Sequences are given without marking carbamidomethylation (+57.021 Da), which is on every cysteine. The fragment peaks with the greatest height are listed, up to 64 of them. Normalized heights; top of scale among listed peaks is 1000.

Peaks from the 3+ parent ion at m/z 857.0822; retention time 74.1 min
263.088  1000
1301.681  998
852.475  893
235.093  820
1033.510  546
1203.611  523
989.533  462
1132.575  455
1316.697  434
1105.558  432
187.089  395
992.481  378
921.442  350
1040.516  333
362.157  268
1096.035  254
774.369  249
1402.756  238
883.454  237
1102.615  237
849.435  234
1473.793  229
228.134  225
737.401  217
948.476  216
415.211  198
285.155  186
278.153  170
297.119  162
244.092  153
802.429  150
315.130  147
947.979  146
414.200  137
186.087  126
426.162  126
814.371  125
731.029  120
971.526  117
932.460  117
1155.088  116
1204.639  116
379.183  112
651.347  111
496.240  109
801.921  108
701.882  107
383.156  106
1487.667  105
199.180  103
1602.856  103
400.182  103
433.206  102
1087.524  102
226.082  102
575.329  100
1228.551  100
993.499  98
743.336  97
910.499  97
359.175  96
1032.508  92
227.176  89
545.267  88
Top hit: MMVQGQEYEAGGSVIHPLNLHMK (confidence 0.99)
PTMs: none | Calculated monoisotopic mass: 2568.2287 Da | Precursor error: -1.5 ppm | Explained intensity: 45% | Cleavages seen: 13 of 22 | Species: Homo sapiens | Observed mass: 2568.225 Da | Stretches of unproven order: G5-Q6, G11-V14, P17-L20, M22-K23
Marked peaks:
mz,ion
186.087,int(AGG)
235.093,a2
263.088,b2
278.153,y2
297.119,int(GQE-H2O)
315.130,int(GQE)
359.175,int(MVQ)
362.157,b3
415.211,y3
575.329,int(PLNLH)
701.882,y13++
737.401,y14++
801.921,y15++
802.429,y15++ iso1
852.475,y7
883.454,y16++
947.979,y17++
948.476,y17++ iso1
989.533,y8
1040.516,y19++
1096.035,y20-NH3++
1102.615,y9
1402.756,y13
1473.793,y14
Probable co-eluting peptide: VANEPVLAFTQGSPER [z=2] - b3 285.155, b4 414.200, y5 545.267, y7 774.369, y8 921.442, y9 992.481, y10 1105.558, y12 1301.681

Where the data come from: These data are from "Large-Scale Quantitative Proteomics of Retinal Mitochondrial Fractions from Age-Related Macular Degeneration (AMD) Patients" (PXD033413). The sample was taken from Homo sapiens. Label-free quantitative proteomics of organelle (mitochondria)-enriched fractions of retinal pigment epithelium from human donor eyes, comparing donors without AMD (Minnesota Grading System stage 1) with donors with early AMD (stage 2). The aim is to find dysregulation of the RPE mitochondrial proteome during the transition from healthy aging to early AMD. Sample conditions: material: retinal pigment epithelium, organelle-enriched fraction; clinical group: early AMD (Minnesota Grading System stage 2). Proteins were cut into peptides with trypsin. Mass spectrometer used: Orbitrap Fusion Lumos.